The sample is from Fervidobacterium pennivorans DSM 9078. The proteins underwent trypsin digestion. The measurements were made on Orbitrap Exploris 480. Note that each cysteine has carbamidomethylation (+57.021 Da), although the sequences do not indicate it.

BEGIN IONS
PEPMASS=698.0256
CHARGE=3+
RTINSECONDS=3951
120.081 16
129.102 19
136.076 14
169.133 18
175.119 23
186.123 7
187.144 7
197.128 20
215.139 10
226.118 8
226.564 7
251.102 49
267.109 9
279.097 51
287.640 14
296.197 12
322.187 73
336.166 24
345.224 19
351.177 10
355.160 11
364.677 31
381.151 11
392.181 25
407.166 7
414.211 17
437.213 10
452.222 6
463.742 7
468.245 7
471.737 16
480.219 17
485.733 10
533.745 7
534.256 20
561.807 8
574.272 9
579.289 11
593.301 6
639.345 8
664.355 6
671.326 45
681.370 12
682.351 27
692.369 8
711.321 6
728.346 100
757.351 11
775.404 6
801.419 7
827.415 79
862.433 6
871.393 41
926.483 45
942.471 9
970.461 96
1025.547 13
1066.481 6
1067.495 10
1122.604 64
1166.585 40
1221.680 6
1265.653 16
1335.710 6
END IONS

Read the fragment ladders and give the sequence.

The precursor ion (m/z 698.0256, charge 3+) has a neutral mass of 2091.055 Da.

y-ion series, C-terminus onward, starting at 19.018 (water plus a proton):
y1 175.119: +156.101 = R
y2 322.187: +147.068 = F
y3 437.213: +115.026 = D
y4 574.272: +137.059 = H
y5 671.326: +97.054 = P
y6 728.346: +57.020 = G
y7 827.415: +99.069 = V
y8 926.483: +99.068 = V
y9 1025.547: +99.064 = V
y10 1122.604: +97.057 = P
y11 1221.680: +99.076 = V
y12 1335.710: +114.030 = N
Going from the last y ion to the whole peptide (MH+): 756.35 = an open gap

b ions: N-terminus first, starting mass one proton (1.007):
b2 279.097: +278.090 = a gap that fits D + Y, or F + M, or M + M(+15.99) (order open)
b3 392.181: +113.084 = L/I
b? 757.351: +365.170 = an open gap
b? 871.393: +114.042 = N
b? 970.461: +99.068 = V
b? 1166.585: +196.124 = a gap that fits P + V (order open)
b? 1265.653: +99.068 = V

These singly charged ions give only part of the sequence: [gap 278.090]L[gap 365.170]NVPVVVGPHDFR. L is written for L/I.

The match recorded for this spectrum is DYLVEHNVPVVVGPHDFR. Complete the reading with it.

278.090: DY, 278.090 by calculation
365.170: VEH, 365.170 by calculation
Peptide mass: 2091.054 Da (calculated).

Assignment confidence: secure
Matched peaks:
y1: 175.119
y2: 322.187
y3: 437.213
y4: 574.272
y4^2: 287.640
y5: 671.326
y5^2: 336.166
y6: 728.346
y6^2: 364.677
y7: 827.415
y7^2: 414.211
y8: 926.483
y8^2: 463.742
y9: 1025.547
y10: 1122.604
y10^2: 561.807
y11: 1221.680
y12: 1335.710
y14^2: 801.419
b2: 279.097
b3: 392.181
b6: 757.351
b7: 871.393
b8: 970.461
b8^2: 485.733
b9^2: 534.256
b10: 1166.585
b11: 1265.653
y6-NH3: 711.321
a2: 251.102
a8: 942.471
int. VP-CO: 169.133
int. VP: 197.128
int. EH: 267.109
int. VPV: 296.197
int. HNV: 351.177
int. EHN: 381.151
int. GPHD: 407.166
int. VEHN: 480.219
imm(F): 120.081
imm(Y): 136.076